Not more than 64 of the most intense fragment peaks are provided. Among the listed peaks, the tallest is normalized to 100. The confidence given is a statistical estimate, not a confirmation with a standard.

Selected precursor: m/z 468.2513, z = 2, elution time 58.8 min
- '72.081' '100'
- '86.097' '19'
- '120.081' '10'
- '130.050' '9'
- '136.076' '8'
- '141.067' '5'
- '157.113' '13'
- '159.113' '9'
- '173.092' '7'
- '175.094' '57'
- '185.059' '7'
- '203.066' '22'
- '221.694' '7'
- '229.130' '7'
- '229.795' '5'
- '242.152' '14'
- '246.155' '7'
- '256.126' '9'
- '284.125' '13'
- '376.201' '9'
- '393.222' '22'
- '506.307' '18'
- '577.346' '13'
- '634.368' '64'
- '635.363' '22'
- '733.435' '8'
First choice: DSVGAIFAR (confidence 0.99)
Mods: none; Monoisotopic mass: 934.4872 Da; Intensity explained: 69%; Bonds covered: 6 of 8; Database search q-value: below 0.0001; Protein match: Galactose-1-phosphate uridylyltransferase 2 (galT2, Q97NZ7); Position in protein: 455-463; Species: Streptococcus pneumoniae; Measured neutral mass: 934.488 Da
Ions assigned: 72.08 is immonium V, 86.10 is immonium L/I, 120.08 is immonium F, 185.06 is b2-H2O, 203.07 is b2, 229.13 is y2-NH3, 242.15 is int(GAI), 246.16 is y2, 284.13 is b3-H2O, 376.20 is y3-NH3, 393.22 is y3, 506.31 is y4, 577.35 is y5, 634.37 is y6, 733.44 is y7

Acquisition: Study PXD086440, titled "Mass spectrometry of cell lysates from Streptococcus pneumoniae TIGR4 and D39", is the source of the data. Species in the dataset: Streptococcus pneumoniae TIGR4 and Streptococcus pneumoniae D39. Digestion enzyme: trypsin. Spectra from Q Exactive HF.